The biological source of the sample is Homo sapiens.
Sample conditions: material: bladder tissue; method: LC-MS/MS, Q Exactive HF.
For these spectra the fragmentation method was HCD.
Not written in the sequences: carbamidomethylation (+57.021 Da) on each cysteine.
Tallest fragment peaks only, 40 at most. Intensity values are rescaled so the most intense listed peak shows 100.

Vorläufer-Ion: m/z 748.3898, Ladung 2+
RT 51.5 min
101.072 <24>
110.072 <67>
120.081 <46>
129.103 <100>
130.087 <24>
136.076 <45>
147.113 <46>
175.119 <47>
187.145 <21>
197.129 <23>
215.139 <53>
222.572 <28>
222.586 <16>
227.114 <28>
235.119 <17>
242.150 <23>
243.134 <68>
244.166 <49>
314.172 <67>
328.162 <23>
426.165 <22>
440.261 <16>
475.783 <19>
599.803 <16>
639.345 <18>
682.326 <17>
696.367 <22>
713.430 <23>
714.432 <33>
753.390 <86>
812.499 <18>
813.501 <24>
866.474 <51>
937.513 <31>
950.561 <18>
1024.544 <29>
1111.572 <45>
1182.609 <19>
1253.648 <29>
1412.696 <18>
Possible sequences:
1) LEAASSALGGPTLTHA 0.99
Formula: C64H106N18O23
Error: -1.9 ppm
Explained intensity: 48%
Bond coverage: 11 of 15
Source protein: Ubiquitin carboxyl-terminal hydrolase 24 (USP24, Q9UPU5)
Location: 877-892
Taxon: Homo sapiens
Precursor neutral mass: 1494.765 Da
Order not fixed by the main ion series: L1-E2, P11-L13, H15-A16
Identified fragments:
753.390	y8
243.134	b2
314.172	b3
110.072	immonium H
215.139	a2
866.474	y9
1111.572	y12
937.513	y10
1253.648	y14
1024.544	y11
227.114	y2
242.150	ALG internal
328.162	y3
696.367	y7
1182.609	y13
639.345	y6